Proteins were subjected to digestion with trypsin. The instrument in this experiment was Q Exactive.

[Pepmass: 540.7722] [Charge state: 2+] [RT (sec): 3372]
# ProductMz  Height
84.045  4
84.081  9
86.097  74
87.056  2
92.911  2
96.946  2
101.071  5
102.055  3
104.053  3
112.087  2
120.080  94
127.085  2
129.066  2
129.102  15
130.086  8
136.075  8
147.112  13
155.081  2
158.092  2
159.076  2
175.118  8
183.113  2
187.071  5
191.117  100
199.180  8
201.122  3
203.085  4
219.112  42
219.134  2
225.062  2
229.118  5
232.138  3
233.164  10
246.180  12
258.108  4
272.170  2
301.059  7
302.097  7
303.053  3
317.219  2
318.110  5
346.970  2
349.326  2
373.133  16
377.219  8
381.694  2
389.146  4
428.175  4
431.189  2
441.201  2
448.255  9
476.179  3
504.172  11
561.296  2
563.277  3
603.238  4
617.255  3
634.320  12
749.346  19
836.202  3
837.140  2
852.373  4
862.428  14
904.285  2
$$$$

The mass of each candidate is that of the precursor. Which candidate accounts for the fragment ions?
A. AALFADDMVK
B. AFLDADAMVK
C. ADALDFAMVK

Selected: B, AFLDADAMVK.

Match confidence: 99%
Fragment assignments:
y1 +K 147.11
y2 +V 246.18
y3 +M 377.22
y4 +A 448.26
y5 +D 563.28
y6 +A 634.32
y7 +D 749.35
y8 +L 862.43
b2 +AF 219.11
y1-H2O 129.10
y1-NH3 130.09
a2 191.12
DA-CO internal 159.08
DA internal 187.07
LD-CO internal 201.12
AM internal 203.09
LD internal 229.12
ADA internal 258.11
DAD internal 302.10
DAM internal 318.11
DADA internal 373.13
ADAM internal 389.15
Imm-K-NH3 84.08
Imm-L/I 86.10
Imm-M 104.05
Imm-F 120.08